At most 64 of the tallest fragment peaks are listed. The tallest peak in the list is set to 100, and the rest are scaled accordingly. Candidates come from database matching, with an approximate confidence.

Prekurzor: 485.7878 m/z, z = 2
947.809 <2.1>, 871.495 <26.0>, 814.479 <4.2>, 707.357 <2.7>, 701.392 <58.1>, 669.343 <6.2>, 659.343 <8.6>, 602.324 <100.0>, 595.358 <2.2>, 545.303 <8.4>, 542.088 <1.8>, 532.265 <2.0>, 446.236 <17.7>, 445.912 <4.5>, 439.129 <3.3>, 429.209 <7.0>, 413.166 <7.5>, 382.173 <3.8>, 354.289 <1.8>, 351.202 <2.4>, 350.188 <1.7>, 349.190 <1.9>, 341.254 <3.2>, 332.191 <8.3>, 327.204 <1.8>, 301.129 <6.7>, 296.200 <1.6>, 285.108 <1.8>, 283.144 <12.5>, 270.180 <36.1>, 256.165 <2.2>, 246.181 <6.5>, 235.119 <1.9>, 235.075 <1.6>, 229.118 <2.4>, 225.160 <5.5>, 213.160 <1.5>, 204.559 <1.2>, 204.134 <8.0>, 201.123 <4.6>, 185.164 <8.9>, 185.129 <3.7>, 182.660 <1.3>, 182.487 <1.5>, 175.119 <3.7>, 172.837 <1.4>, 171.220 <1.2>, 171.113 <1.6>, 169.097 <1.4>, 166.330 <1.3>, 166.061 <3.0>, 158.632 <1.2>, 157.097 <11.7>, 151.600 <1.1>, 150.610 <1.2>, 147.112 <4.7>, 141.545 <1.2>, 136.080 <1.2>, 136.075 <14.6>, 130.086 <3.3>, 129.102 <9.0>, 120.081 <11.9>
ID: VGLVGVNGAGK
Probability correct: 0.99
Modified residues: none
Matched intensity: 68%
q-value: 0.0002
Residues whose order the peaks leave open: G8-A9
Annotation: 129.102 a2, 130.086 y1-NH3, 147.112 y1, 157.097 b2, 171.113 int(GL), 185.164 int(LV-CO), 204.134 y2, 213.160 int(LV), 256.165 int(VGV), 270.180 b3, 327.204 int(GLVG), 332.191 y4, 351.202 y8++, 429.209 y5-NH3, 446.236 y5, 545.303 y6, 602.324 y7, 701.392 y8, 814.479 y9, 871.495 y10

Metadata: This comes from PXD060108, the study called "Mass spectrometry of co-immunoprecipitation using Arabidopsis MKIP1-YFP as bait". This sample is of Arabidopsis thaliana origin. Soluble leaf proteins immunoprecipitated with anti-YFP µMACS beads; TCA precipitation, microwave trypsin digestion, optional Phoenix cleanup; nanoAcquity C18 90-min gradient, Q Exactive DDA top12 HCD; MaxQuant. The sample: strain: Col-0; extract: anti-YFP co-immunoprecipitate. The digesting enzyme was trypsin. Instrument used: Q Exactive. Where isotope peaks gave a fragment's charge, it was converted to its singly charged m/z.